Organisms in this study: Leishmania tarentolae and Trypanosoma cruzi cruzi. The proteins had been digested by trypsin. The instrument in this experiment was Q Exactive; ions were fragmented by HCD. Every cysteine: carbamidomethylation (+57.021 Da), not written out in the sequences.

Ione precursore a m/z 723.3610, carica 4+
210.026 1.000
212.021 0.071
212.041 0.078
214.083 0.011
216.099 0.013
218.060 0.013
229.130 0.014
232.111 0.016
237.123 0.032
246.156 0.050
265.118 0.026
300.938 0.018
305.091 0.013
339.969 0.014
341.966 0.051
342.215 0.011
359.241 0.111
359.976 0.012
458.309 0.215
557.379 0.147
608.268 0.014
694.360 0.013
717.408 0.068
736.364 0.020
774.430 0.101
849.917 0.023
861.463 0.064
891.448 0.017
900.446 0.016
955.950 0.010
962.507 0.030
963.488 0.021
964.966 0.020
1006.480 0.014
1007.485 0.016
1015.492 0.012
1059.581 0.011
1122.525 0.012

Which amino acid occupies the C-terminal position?
It is arginine (R).

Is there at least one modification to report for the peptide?
Negative.

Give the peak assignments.
246.16 -> y2, 359.24 -> y3, 458.31 -> y4, 557.38 -> y5, 717.41 -> y6, 774.43 -> y7, 861.46 -> y8, 962.51 -> y9, 265.12 -> b2, 608.27 -> b5, 736.36 -> b6, 1059.58 -> b9, 849.92 -> b14++, 900.45 -> b15++, 964.97 -> b16++, 1015.49 -> b17++, 229.13 -> y2-NH3, 342.22 -> y3-NH3, 955.95 -> b16-H2O++, 1006.48 -> b17-H2O++, 237.12 -> a2, 216.10 -> int. TN, 218.06 -> int. GC, 305.09 -> int. SGC

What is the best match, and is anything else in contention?
YTNTQKPIICHNLDTETSGCVVLAR
Conf.: very high

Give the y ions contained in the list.
y2, y3, y4, y5, y6, y7, y8 and y9.

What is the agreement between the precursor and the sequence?
Calc. m/z 723.3601, error +1.2 ppm.